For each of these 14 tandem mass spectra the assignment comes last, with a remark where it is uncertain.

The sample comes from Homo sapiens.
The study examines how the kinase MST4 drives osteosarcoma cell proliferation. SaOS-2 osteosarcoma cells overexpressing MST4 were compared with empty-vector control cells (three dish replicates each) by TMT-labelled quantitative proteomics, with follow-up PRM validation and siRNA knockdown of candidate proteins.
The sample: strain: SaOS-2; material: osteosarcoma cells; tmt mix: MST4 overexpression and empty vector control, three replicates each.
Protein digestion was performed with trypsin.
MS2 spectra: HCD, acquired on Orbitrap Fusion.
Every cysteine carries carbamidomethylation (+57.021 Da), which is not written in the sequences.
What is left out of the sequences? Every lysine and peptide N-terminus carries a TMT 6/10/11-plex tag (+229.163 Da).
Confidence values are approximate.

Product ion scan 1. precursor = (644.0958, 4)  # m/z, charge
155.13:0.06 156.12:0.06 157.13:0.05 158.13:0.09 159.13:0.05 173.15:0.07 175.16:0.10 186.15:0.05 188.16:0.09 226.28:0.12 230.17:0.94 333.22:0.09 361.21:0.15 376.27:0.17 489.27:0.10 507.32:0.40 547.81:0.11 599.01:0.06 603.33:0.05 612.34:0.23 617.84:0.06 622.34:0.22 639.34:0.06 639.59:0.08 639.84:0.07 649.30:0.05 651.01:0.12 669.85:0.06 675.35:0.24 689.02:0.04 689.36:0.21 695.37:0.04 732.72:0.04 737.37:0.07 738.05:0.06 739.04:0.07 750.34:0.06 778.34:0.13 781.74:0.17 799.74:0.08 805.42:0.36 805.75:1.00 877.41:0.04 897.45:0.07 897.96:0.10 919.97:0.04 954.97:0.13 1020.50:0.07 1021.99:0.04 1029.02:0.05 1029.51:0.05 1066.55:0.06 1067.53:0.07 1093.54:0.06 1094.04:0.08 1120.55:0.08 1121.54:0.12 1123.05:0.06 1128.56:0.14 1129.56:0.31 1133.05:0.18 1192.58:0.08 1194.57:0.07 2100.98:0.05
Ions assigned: 376.27 = y1 +K, 507.32 = y2 +M, 622.34 = y3 +D, 737.37 = y4 +D, 547.81 = y5²⁺ +K, 612.34 = y6²⁺ +E, 669.85 = y7²⁺ +D, 599.01 = y9³⁺ +VK, 695.37 = y11³⁺ +CE, 738.05 = y12³⁺ +Q, 361.21 = b1 +M, 489.27 = b2 +Q, 649.30 = b3 +C, 778.34 = b4 +E, 877.41 = b5 +V, 617.84 = b6²⁺ +K, 675.35 = b7²⁺ +D, 651.01 = b10³⁺ +EKD, 689.36 = b11³⁺ +D, 603.33 = y6-H2O²⁺, 333.22 = a1, 639.34 = prec-H2O⁴⁺, 639.59 = prec-NH3⁴⁺, 230.17 = whole tag, 639.84 = prec-NH3⁴⁺ iso1
Peptide: MQCEVKDEKDDMK at M+1
Match confidence: 99%
Competing matches: none

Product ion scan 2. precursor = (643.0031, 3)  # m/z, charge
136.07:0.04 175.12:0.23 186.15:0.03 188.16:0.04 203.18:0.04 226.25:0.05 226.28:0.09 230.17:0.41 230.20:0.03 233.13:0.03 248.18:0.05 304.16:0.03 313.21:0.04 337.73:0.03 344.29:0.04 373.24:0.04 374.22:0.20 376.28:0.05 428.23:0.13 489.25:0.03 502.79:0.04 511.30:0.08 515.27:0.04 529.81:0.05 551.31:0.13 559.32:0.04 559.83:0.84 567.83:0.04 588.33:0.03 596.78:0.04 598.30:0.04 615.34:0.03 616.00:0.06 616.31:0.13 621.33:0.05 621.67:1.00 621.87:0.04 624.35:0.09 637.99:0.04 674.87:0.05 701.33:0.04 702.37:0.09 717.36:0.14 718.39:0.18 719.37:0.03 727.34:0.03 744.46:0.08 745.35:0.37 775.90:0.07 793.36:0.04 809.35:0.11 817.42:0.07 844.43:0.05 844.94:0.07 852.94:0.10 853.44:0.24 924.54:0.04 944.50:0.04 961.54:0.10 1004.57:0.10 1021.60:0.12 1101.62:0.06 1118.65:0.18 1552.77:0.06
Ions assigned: 337.73 = y3²⁺ +QKR[+14.0157], 924.54 = y5 +YS, 1021.60 = y6 +P, 511.30 = y6²⁺, 1118.65 = y7 +P, 559.83 = y7²⁺, 624.35 = y8²⁺ +E, 674.87 = y9²⁺ +T, 718.39 = y10²⁺ +S, 775.90 = y11²⁺ +D, 809.35 = b5, 744.46 = y4-NH3, 1004.57 = y6-NH3, 502.79 = y6-NH3²⁺, 1101.62 = y7-NH3, 551.31 = y7-NH3²⁺, 428.23 = b2-CH4SO, 616.31 = b4-CH4SO, 745.35 = b5-CH4SO, 621.67 = prec-CH4SO³⁺, 136.07 = imm(Y), 230.17 = whole tag
Peptide: M[+15.9949]DSTEPPYSQKR[+14.0157]
Match confidence: 40%
Competing matches: none

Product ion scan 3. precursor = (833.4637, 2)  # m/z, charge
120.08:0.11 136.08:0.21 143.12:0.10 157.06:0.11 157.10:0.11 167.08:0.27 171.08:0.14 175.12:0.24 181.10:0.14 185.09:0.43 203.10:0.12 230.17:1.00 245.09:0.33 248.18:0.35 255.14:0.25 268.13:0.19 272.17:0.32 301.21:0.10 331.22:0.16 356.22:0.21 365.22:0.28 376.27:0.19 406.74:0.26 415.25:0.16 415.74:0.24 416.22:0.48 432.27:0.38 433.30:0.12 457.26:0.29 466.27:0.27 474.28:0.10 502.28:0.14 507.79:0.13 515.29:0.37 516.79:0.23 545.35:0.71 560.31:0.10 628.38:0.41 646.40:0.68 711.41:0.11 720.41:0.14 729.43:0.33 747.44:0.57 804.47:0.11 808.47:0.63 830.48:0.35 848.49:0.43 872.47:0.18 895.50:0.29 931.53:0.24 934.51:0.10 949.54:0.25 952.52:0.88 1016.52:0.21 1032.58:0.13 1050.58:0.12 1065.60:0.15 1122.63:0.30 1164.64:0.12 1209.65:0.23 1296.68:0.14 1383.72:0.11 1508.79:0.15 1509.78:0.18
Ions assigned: 376.27 = y1 +K, 433.30 = y2 +G, 720.41 = y5 +GTE, 1164.64 = y9, 301.21 = b1 +A, 415.25 = b2 +N, 502.28 = b3 +S, 1050.58 = y8-NH3, 474.28 = a3, 120.08 = imm(F), 230.17 = whole tag
Peptide: ANSPSLFGTEGK
Match confidence: 70%
Competing matches: none

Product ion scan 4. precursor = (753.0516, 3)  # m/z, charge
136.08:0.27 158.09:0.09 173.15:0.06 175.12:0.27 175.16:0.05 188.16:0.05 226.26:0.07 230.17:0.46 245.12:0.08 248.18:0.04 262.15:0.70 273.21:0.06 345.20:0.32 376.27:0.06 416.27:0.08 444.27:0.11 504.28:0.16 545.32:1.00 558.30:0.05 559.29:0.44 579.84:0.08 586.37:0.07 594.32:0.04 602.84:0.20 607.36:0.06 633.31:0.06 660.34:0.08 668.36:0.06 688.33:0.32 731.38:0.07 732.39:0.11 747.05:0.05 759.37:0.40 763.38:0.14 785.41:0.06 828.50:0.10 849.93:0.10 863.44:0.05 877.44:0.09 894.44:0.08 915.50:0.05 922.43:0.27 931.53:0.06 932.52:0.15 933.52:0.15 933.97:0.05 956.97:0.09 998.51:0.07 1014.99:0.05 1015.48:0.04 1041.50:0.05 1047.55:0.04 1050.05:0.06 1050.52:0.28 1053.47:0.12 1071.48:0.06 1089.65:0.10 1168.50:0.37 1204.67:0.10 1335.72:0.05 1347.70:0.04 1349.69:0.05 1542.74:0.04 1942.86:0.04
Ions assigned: 175.12 = y1 +R, 262.15 = y2 +S, 504.28 = y4 +LE, 633.31 = y5 +E, 732.39 = y6 +V, 1089.65 = y7 +K, 545.32 = y7²⁺, 1204.67 = y8 +N[+0.9840], 602.84 = y8²⁺, 1335.72 = y9 +M, 668.36 = y9²⁺, 785.41 = y11²⁺ +AY, 849.93 = y12²⁺ +E, 956.97 = y14²⁺ +VD, 345.20 = b1 +D, 444.27 = b2 +V, 559.29 = b3 +D, 688.33 = b4 +E, 759.37 = b5 +A, 922.43 = b6 +Y, 1053.47 = b7 +M, 1168.50 = b8 +N[+0.9840], 763.38 = b9²⁺ +K, 877.44 = b11²⁺ +VE, 933.97 = b12²⁺ +L, 998.51 = b13²⁺ +E, 158.09 = y1-NH3, 245.12 = y2-NH3, 594.32 = y8-NH3²⁺, 416.27 = a2, 660.34 = a4, 731.38 = a5, 894.44 = a6, 747.05 = prec-H2O³⁺, 586.37 = internal KVE, 136.08 = imm(Y), 230.17 = whole tag
Peptide: DVDEAYMN[+0.9840]KVELESR
Match confidence: 99%
Competing matches: none

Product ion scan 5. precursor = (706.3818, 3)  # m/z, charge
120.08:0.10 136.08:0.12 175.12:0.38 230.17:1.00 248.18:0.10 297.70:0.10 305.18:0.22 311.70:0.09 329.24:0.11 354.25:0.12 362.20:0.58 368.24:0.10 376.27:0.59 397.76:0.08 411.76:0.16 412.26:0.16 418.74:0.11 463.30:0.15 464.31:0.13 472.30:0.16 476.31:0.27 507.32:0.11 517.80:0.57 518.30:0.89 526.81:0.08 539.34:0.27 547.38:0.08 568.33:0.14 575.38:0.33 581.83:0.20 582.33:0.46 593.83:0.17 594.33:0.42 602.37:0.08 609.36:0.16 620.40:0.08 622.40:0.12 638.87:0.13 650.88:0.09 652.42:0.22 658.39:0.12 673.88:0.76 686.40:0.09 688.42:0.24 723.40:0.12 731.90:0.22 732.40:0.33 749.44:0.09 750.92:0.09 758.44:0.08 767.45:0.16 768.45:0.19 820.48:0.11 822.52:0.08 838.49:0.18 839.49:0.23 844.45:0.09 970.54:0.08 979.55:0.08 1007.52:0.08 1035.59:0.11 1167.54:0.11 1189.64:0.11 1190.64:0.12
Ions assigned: 175.12 = y1 +R, 658.39 = y5, 844.45 = y7 +AD, 1167.54 = y9 +CY, 472.30 = b2 +IE, 609.36 = b3 +H, 305.18 = b3²⁺, 723.40 = b4 +N, 362.20 = b4²⁺, 418.74 = b5²⁺ +L, 136.08 = imm(Y), 230.17 = whole tag
Peptide: IEHNLICYADLIQER at M+1
Match confidence: 90%
Competing matches: none

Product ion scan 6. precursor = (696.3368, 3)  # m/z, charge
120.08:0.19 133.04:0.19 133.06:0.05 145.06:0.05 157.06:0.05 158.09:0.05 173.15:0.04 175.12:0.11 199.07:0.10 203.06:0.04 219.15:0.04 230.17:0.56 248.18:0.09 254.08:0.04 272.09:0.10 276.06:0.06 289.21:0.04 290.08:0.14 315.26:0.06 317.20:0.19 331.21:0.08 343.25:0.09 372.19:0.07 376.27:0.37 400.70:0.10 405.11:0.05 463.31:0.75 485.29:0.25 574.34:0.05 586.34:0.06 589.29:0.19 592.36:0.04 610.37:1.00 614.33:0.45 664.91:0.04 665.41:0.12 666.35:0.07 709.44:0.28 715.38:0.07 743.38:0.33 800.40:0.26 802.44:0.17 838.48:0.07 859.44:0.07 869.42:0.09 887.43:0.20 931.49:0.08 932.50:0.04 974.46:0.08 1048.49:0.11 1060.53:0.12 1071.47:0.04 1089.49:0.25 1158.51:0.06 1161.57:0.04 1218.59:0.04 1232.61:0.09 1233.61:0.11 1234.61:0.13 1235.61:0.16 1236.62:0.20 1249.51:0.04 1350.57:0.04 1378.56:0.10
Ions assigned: 376.27 = y1 +K, 463.31 = y2 +S, 610.37 = y3 +F, 709.44 = y4 +V, 838.48 = y5 +E, 317.20 = b1 +S, 485.29 = b3 +PA, 614.33 = b4 +E, 743.38 = b5 +E, 800.40 = b6 +G, 887.43 = b7 +S, 974.46 = b8 +S, 1089.49 = b9 +D, 1249.51 = b10 +C, 1378.56 = b11 +E, 592.36 = y3-H2O, 869.42 = b7-H2O, 289.21 = a1, 586.34 = a4, 715.38 = a5, 859.44 = a7, 1350.57 = a11, 145.06 = internal GS, 203.06 = internal SD, 276.06 = internal DC, 290.08 = internal CE, 405.11 = internal DCE, 120.08 = imm(F), 133.04 = imm(C(cam)), 230.17 = whole tag
Peptide: SPAEEGSSDCEVFSK
Match confidence: 99%
Competing matches: none

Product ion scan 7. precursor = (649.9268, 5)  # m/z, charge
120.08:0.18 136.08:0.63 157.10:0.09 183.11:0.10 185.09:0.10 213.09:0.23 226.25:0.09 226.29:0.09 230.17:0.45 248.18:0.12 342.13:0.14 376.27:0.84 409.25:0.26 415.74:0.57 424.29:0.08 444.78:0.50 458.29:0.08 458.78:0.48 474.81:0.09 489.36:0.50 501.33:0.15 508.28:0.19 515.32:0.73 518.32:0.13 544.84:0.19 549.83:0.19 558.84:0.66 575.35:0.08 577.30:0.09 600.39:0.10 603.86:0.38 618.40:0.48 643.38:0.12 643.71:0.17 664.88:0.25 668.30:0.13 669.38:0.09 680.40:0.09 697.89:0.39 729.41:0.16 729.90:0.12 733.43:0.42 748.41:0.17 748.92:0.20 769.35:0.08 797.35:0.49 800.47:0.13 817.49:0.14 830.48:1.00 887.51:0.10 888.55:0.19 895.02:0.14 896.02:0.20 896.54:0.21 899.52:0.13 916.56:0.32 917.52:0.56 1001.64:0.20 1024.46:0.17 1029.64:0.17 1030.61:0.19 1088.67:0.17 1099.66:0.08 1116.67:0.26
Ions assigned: 376.27 = y1 +K, 424.29 = y3²⁺ +NK, 474.81 = y4²⁺ +T, 518.32 = y5²⁺ +S, 575.35 = y6²⁺ +N, 603.86 = y7²⁺ +G, 669.38 = y8²⁺ +M, 697.89 = y9²⁺ +G, 748.41 = y10²⁺ +T, 508.28 = b2 +FM, 668.30 = b3 +C, 797.35 = b4 +E, 1024.46 = b6 +VQ, 769.35 = a4, 120.08 = imm(F), 136.08 = imm(Y), 230.17 = whole tag, 748.92 = y10²⁺ iso1
Peptide: FMCEVQVEGYNYTGMGNSTNKK at M+1
Match confidence: 98%
Competing matches: none

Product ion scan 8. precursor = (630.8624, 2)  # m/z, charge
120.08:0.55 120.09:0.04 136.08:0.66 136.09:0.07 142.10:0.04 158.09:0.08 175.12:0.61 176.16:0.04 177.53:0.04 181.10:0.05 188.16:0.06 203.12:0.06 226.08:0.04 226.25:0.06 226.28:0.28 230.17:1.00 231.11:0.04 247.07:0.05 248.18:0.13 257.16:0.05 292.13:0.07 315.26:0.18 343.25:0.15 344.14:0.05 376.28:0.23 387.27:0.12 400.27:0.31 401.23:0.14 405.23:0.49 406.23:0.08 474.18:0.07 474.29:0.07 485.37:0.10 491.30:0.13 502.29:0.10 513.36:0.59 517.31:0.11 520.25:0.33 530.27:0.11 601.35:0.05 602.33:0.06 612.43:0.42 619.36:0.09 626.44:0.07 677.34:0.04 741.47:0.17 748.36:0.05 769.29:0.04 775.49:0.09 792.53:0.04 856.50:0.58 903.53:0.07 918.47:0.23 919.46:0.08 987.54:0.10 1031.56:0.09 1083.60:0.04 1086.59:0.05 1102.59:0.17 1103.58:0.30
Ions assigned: 175.12 = y1 +R, 405.23 = y3 +MV, 520.25 = y4 +D, 748.36 = y6 +IN[+0.9840], 918.47 = y8 +GL, 343.25 = b1 +I, 400.27 = b2 +G, 513.36 = b3 +L, 626.44 = b4 +I, 741.47 = b5 +N[+0.9840], 856.50 = b6 +D, 987.54 = b7 +M, 158.09 = y1-NH3, 257.16 = y2-NH3, 315.26 = a1, 485.37 = a3, 203.12 = internal MV-CO, 231.11 = internal MV, 247.07 = internal DM, 344.14 = internal IN[+0.9840]D, 230.17 = whole tag
Peptide: IGLIN[+0.9840]DMVR
Match confidence: 99%
Competing matches: none

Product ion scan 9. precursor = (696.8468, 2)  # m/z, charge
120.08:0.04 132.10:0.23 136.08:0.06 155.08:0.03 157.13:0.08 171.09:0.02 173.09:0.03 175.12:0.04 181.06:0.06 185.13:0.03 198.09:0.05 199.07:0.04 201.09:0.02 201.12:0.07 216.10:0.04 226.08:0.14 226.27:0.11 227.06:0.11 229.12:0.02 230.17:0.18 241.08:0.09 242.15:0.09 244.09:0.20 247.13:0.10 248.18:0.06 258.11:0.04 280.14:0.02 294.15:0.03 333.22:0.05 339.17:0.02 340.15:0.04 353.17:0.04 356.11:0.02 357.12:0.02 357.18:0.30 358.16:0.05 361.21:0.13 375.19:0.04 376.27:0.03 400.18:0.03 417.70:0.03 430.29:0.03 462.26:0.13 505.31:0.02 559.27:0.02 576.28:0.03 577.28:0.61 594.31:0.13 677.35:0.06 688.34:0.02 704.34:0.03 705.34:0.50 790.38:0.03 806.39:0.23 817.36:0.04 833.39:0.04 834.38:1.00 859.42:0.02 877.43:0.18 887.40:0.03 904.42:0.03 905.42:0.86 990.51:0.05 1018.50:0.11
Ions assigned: 132.10 = y1 +L, 247.13 = y2 +D, 375.19 = y3 +Q, 361.21 = b1 +M, 462.26 = b2 +T, 577.28 = b3 +D, 705.34 = b4 +Q, 834.38 = b5 +E, 905.42 = b6 +A, 1018.50 = b7 +I, 229.12 = y2-H2O, 357.18 = y3-H2O, 358.16 = y3-NH3, 559.27 = b3-H2O, 817.36 = b5-NH3, 887.40 = b6-H2O, 333.22 = a1, 677.35 = a4, 806.39 = a5, 877.43 = a6, 990.51 = a7, 688.34 = prec-NH3²⁺, 157.13 = internal AI-CO, 173.09 = internal EA-CO, 185.13 = internal AI, 201.09 = internal EA, 216.10 = internal DQ-CO, 242.15 = internal IQ, 244.09 = internal DQ, 258.11 = internal QE, 230.17 = whole tag
Peptide: MTDQEAIQDL
Match confidence: 99%
Competing matches: none

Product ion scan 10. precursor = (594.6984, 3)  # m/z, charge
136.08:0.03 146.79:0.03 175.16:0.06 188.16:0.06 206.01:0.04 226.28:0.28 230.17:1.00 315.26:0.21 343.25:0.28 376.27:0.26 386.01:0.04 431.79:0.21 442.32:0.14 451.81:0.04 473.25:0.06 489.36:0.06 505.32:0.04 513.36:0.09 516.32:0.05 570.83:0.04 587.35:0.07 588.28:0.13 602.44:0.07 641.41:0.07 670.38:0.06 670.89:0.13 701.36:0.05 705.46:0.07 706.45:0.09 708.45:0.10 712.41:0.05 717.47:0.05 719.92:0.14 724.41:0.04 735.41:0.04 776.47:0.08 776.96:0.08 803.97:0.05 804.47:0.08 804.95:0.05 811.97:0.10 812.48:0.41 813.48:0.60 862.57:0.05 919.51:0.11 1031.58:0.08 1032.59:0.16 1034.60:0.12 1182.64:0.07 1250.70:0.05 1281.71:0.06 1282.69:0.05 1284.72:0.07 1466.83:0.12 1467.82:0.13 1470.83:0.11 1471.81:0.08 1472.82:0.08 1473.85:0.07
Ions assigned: 376.27 = y1 +K, 505.32 = y2 +E, 862.57 = y3 +K, 431.79 = y3²⁺, 570.83 = y5²⁺ +YD, 670.38 = y7²⁺ +AQ, 719.92 = y8²⁺ +V, 343.25 = b1 +I, 442.32 = b2 +V, 513.36 = b3 +A, 641.41 = b4 +Q, 804.47 = b5 +Y, 919.51 = b6 +D, 1250.70 = y6-H2O, 315.26 = a1, 136.08 = imm(Y), 230.17 = whole tag, 670.89 = y7²⁺ iso1
Peptide: IVAQYDKEK at M+1
Match confidence: 99%
Competing matches: none

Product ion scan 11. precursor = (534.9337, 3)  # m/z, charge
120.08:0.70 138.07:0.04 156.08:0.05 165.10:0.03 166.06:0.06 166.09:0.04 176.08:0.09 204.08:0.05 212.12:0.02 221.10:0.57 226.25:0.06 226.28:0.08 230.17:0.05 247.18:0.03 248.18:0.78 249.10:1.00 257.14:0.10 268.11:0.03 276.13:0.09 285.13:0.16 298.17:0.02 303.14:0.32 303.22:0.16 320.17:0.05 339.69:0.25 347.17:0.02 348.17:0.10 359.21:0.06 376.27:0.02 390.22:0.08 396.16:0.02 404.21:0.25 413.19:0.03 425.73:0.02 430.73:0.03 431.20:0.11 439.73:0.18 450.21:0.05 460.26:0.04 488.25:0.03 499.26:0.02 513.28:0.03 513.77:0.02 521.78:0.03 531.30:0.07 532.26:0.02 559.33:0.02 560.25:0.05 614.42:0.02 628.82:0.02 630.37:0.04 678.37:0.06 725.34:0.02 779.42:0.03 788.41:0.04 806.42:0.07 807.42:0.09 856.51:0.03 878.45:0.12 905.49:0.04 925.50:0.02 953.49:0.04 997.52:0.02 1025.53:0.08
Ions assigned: 166.09 = y1 +F, 303.14 = y2 +H, 450.21 = y3 +F, 725.34 = y5 +FQ, 678.37 = b4, 339.69 = b4²⁺, 807.42 = b5 +E, 404.21 = b5²⁺, 878.45 = b6 +A, 439.73 = b6²⁺, 1025.53 = b7 +F, 285.13 = y2-H2O, 559.33 = b3-H2O, 430.73 = b6-H2O²⁺, 779.42 = a5, 347.17 = internal AFQ, 413.19 = internal QFH, 120.08 = imm(F), 230.17 = whole tag
Peptide: Q[-17.0265]HVTEAFQFHF
Match confidence: 65%
Competing matches: none

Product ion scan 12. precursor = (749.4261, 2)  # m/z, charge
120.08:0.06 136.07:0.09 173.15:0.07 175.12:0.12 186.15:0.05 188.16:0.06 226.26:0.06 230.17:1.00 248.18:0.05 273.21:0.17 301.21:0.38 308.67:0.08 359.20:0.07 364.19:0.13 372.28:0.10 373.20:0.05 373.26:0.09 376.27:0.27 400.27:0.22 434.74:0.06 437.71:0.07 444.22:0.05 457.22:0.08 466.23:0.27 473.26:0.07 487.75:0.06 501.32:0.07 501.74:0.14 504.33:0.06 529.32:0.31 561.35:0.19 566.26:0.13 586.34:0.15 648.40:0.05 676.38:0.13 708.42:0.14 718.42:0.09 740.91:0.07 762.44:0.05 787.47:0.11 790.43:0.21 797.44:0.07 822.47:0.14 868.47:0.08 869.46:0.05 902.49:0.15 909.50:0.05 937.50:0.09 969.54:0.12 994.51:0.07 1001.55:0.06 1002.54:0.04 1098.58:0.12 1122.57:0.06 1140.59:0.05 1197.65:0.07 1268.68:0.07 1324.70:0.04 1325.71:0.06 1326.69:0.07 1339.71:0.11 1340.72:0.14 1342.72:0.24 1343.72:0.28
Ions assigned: 376.27 = y1 +K, 504.33 = y2 +Q, 561.35 = y3 +G, 708.42 = y4 +F, 822.47 = y5 +N, 969.54 = y6 +F, 1098.58 = y7 +E, 1197.65 = y8 +V, 301.21 = b1 +A, 400.27 = b2 +V, 529.32 = b3 +E, 676.38 = b4 +F, 790.43 = b5 +N, 937.50 = b6 +F, 994.51 = b7 +G, 1122.57 = b8 +Q, 273.21 = a1, 372.28 = a2, 501.32 = a3, 762.44 = a5, 909.50 = a6, 740.91 = prec-NH3²⁺, 120.08 = imm(F), 230.17 = whole tag
Peptide: AVEFNFGQK
Match confidence: 99%
Competing matches: none

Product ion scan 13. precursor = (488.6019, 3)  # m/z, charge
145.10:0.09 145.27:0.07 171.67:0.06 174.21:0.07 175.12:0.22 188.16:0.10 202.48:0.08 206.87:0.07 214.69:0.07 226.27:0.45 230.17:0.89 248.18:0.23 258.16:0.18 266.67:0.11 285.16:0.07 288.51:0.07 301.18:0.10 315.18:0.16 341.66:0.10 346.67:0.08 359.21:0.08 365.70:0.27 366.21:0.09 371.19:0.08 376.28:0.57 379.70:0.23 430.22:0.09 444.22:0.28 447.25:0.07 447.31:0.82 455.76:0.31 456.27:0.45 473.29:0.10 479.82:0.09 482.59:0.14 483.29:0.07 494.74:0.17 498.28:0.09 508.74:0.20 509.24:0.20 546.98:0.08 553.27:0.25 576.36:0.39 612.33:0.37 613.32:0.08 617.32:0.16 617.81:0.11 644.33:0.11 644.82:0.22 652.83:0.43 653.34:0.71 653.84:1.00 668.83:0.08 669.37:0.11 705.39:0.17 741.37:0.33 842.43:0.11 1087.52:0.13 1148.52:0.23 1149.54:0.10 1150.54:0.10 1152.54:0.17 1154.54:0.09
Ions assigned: 376.28 = y1 +K, 447.31 = y2 +A, 576.36 = y3 +E, 705.39 = y4 +E, 359.21 = b1 +E, 258.16 = b2²⁺ +R, 315.18 = b3²⁺ +N, 379.70 = b4²⁺ +E, 444.22 = b5²⁺ +E, 508.74 = b6²⁺ +E, 1087.52 = b7 +A, 498.28 = b2-NH3, 612.33 = b3-NH3, 741.37 = b4-NH3, 371.19 = b4-NH3²⁺, 482.59 = prec-NH3³⁺, 230.17 = whole tag, 509.24 = b6²⁺ iso1
Peptide: ERNEEEAK at M+1
Match confidence: 99%
Competing matches: none

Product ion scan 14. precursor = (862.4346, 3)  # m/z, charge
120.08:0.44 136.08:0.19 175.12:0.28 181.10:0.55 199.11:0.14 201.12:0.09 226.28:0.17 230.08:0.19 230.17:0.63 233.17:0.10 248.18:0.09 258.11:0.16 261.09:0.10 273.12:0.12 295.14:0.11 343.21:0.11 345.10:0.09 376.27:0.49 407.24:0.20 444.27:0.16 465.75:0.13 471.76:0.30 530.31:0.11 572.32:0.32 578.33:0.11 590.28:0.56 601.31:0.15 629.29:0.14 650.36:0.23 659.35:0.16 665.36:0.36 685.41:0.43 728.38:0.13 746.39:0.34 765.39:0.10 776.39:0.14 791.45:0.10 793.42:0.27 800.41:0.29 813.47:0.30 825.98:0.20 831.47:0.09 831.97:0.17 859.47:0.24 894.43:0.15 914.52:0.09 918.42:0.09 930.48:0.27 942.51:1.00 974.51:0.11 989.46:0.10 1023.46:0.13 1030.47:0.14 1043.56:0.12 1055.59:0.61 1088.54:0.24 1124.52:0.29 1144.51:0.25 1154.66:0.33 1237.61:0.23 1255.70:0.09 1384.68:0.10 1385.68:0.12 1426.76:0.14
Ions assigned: 175.12 = y1 +R, 650.36 = y5, 765.39 = y6 +D, 894.43 = y7 +E, 1023.46 = y8 +E, 1124.52 = y9 +T, 1237.61 = y10 +I, 1384.68 = y11 +F, 530.31 = b3 +SVN, 659.35 = b4 +E, 746.39 = b5 +S, 859.47 = b6 +L, 974.51 = b7 +N[+0.9840], 1088.54 = b8 +N, 728.38 = b5-H2O, 831.47 = a6, 120.08 = imm(F), 136.08 = imm(Y), 230.17 = whole tag, 1385.68 = y11 iso1
Peptide: SVNESLN[+0.9840]NLFITEEDYQALR
Match confidence: 85%
Competing matches: SVNESLNN[+0.9840]LFITEEDYQALR (prob. 10%)
Positional isomers that this scan does not fully resolve.